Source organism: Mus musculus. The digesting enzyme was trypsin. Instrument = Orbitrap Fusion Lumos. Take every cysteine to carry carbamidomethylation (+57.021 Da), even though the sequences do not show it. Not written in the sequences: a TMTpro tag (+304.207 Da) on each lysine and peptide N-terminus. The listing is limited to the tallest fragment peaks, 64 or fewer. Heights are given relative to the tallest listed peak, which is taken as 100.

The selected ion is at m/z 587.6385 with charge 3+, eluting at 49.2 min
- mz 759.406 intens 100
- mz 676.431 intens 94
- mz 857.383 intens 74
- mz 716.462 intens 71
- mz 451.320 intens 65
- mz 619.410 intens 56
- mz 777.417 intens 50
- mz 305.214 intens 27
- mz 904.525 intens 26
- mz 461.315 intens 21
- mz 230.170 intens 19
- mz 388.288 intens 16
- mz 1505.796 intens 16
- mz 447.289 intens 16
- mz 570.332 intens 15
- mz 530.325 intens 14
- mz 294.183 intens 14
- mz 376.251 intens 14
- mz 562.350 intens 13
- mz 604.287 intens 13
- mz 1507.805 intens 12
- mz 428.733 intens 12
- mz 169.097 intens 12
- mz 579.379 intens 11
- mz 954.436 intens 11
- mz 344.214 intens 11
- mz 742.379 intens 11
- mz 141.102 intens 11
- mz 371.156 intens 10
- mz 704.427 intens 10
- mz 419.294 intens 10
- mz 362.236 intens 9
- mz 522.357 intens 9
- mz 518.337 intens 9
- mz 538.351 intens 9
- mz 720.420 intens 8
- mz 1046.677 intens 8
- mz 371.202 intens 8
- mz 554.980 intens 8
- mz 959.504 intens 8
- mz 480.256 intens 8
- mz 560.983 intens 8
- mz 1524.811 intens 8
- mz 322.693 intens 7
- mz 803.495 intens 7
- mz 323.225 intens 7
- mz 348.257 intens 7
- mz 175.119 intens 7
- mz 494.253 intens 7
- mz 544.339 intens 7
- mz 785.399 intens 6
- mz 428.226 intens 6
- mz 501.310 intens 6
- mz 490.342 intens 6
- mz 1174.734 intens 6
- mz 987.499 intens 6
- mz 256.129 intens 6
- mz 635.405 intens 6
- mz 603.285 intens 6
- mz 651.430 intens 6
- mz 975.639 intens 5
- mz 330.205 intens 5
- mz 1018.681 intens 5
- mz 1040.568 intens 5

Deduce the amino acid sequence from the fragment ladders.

The precursor has m/z 587.6385 and charge 3+, which gives a neutral mass of 1759.894 Da.

Start at 19.018 (water plus a proton) and follow the y series from the C-terminus:
y1 451.320: +432.302 = K(+304.21)
y2 579.379: +128.059 = Q
y3 676.431: +97.052 = P
y5 904.525: +228.094 = maybe D + L/I, or E + V, or M + P, or N + N; order not shown
From the end of the y ladder to the whole peptide (MH+): 856.38 = an unresolved gap

b series, read from the N-terminus, beginning at a proton (1.007):
b1 461.315: +460.308 = R with the terminal +304.21
b2 518.337: +57.022 = G
b(n) 857.383: +339.046 = an unresolved gap
b(n) 954.436: +97.053 = P

Joining the ladders at b 954.436 and y 676.431: 131.04 = M

These singly charged ions give only part of the sequence: RG[339.046 Da]PMPQK.

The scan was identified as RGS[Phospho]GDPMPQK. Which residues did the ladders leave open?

Gap 339.046 -> S[Phospho]GD (339.047)
Whole peptide: calculated 1759.894 Da, measured 1759.894.

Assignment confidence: firm
Matched peaks: {"b3-H3PO4++": 294.183, "intact tag": 305.214, "b4-H3PO4++": 322.693, "y3-NH3++": 330.205, "b6-H3PO4++": 428.733, "y1": 451.320, "b1": 461.315, "a2": 490.342, "b7-H3PO4++": 494.253, "b2-NH3": 501.310, "b2": 518.337, "precursor-H3PO4+++": 554.980, "y2-NH3": 562.350, "y2": 579.379, "y3": 676.431, "b5-H3PO4": 759.406, "b5": 857.383, "y5": 904.525, "b6": 954.436, "b7-H3PO4": 987.499}